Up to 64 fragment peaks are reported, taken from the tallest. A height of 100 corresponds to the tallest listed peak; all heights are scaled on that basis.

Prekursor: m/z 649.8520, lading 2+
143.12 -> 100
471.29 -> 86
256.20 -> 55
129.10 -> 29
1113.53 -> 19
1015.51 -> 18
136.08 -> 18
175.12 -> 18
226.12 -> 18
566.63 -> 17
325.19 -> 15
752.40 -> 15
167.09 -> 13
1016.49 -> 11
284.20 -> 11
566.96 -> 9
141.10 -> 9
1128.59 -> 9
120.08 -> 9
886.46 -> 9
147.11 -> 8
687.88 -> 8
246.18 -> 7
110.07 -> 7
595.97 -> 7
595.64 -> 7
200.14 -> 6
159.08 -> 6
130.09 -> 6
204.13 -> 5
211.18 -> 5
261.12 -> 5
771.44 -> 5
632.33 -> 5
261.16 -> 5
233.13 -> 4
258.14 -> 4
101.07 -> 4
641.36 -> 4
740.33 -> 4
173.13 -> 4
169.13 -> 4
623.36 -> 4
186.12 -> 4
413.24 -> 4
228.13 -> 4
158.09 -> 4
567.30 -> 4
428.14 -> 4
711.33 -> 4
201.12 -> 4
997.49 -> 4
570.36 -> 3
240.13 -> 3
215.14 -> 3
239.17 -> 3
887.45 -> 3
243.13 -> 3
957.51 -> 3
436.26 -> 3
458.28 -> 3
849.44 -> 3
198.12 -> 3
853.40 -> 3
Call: [Carbamidomethyl]-ILEDNSVPQVK
Posterior probability: 0.90
Elemental formula: C56H95N15O20
Mass error: +1.3 ppm
Bonds covered: 8 of 10
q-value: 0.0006
Order not fixed by the main ion series: N5-S6, P8-Q9
Peak identities: {"immonium Q": 101.07, "y(1)-H2O": 129.10, "y(1)-NH3": 130.09, "a(1)": 143.12, "y(1)": 147.11, "internal-PQ-CO": 198.12, "internal-QV-CO": 200.14, "internal-LE-CO": 215.14, "internal-PQ": 226.12, "internal-QV": 228.13, "internal-LE": 243.13, "y(2)": 246.18, "a(2)": 256.20, "b(2)": 284.20, "internal-VPQ": 325.19, "b(3)": 413.24, "y(4)": 471.29, "y(5)": 570.36, "b(6)-H2O": 711.33, "y(7)": 771.44, "y(8)": 886.46, "y(9)-H2O": 997.49, "y(9)": 1015.51, "y(10)": 1128.59}

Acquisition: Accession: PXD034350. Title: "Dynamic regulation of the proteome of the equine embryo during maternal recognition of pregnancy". In terms of species, the sample is from Equus caballus. Conditions of this sample: material: embryo (conceptus). Digestion enzyme: trypsin. For these measurements the instrument was Q Exactive HF and fragmentation was done by HCD.